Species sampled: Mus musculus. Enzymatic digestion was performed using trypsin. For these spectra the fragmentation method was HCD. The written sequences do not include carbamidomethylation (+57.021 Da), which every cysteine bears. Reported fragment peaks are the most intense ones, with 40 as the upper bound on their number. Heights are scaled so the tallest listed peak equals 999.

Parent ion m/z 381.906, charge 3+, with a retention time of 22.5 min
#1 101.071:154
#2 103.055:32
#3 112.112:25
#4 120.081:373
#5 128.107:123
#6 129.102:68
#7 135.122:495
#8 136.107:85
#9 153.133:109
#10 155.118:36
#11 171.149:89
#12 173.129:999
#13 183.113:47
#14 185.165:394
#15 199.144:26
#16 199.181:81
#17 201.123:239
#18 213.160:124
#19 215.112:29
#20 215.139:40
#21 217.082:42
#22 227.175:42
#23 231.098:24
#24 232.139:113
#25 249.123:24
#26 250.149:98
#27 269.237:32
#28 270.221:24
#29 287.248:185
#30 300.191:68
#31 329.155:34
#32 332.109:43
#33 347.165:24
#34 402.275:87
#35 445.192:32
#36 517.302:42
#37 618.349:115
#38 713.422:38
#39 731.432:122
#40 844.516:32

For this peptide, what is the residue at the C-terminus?
The residue is lysine (K).

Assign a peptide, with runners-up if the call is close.
TVVLLTDDK[Label:13C(6)]K[Label:13C(6)]
Confidence: 0.99

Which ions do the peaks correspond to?
y1 153.133, y2 287.248, y3 402.275, y4 517.302, y5 618.349, y6 731.432, y7 844.516, b2 201.123, b3 300.191, y1-H2O 135.122, y1-NH3 136.107, y2-H2O 269.237, y2-NH3 270.221, y4-H2O^2 250.149, y6-H2O 713.422, b2-H2O 183.113, a2 173.129, int. VV-CO 171.149, int. VL-CO 185.165, int. VV 199.144, int. LL-CO 199.181, int. VL 213.160, int. LT 215.139, int. TD 217.082, int. LL 227.175, int. TDD 332.109, int. LTDD 445.192